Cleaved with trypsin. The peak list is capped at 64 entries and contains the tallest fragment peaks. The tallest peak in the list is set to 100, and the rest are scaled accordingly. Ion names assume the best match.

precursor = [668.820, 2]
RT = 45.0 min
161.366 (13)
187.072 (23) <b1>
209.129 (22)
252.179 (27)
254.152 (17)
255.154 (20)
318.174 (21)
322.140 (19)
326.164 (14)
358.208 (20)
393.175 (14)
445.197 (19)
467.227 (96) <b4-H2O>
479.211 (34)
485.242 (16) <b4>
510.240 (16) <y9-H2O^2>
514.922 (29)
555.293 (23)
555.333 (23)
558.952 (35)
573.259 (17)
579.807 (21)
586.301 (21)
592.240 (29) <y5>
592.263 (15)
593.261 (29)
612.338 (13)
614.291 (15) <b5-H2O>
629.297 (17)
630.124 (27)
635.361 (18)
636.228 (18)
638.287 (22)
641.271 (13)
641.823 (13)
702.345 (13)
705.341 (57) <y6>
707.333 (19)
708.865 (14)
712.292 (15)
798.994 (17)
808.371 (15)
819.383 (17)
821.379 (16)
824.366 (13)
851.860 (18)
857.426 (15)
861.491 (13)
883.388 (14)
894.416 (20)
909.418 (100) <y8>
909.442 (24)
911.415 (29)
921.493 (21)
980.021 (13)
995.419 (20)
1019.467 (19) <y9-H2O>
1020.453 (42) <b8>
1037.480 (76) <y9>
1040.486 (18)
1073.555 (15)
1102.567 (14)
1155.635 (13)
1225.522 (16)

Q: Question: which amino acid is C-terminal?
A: Arginine, symbol R.

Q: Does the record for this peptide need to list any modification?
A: Yes. Modification(s): carbamidomethylation on the N-terminus and carbamidomethylation on C8.

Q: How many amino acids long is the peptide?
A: Length: 11 residues.

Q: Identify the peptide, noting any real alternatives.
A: [Carbamidomethyl]-EIQGFLDC[Carbamidomethyl]AAR, 85%

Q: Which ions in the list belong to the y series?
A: y5, y6, y8 and y9.

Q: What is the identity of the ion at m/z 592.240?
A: Ion: y5. m/z: 592.240. Corresponds to the last 5 residues (DCAAR), charge 1+.

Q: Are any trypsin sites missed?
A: No site was missed.

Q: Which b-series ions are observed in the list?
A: b1, b4 and b8.